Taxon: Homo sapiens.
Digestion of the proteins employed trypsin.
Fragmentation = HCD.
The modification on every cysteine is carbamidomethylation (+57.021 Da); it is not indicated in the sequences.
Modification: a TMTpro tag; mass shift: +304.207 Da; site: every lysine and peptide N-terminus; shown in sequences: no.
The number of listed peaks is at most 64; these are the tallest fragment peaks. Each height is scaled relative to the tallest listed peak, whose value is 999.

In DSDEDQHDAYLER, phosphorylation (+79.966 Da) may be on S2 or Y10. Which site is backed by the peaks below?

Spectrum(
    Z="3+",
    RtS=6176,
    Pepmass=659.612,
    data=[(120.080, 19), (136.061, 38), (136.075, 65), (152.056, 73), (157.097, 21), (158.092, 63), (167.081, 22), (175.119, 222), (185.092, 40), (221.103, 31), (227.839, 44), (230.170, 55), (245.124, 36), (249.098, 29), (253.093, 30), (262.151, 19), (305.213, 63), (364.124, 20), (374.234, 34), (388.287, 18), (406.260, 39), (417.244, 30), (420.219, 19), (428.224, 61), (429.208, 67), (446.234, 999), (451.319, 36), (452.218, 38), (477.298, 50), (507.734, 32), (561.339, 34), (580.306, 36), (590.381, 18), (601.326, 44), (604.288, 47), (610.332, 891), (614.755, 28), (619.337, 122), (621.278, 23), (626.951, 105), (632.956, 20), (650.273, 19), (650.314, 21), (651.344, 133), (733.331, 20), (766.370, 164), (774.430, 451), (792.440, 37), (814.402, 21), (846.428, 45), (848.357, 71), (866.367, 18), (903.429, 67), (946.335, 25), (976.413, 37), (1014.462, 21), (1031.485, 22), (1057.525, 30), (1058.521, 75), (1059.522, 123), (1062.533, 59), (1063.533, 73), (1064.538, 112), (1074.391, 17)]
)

Putting the modification on S2 matches y5 at 651.344, y6 at 766.370 and y7 at 903.429; putting it on Y10 does not. Modification site S2, peptide DS[Phospho]DEDQHDAYLER.

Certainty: secure
Assigned peaks:
m/z 136.08: Y immonium
m/z 158.09: y1-NH3
m/z 175.12: y1
m/z 305.21: cleaved tag
m/z 417.24: y3
m/z 452.22: y7(2+)
m/z 507.73: y8-NH3(2+)
m/z 580.31: y4
m/z 604.29: b3-H3PO4
m/z 614.76: b8-H3PO4(2+)
m/z 626.95: prec-H3PO4(3+)
m/z 650.27: b9-H3PO4(2+)
m/z 651.34: y5
m/z 733.33: b4-H3PO4
m/z 766.37: y6
m/z 848.36: b5-H3PO4
m/z 903.43: y7
m/z 946.34: b5
m/z 976.41: b6-H3PO4
m/z 1014.46: y8-NH3
m/z 1031.49: y8
m/z 1074.39: b6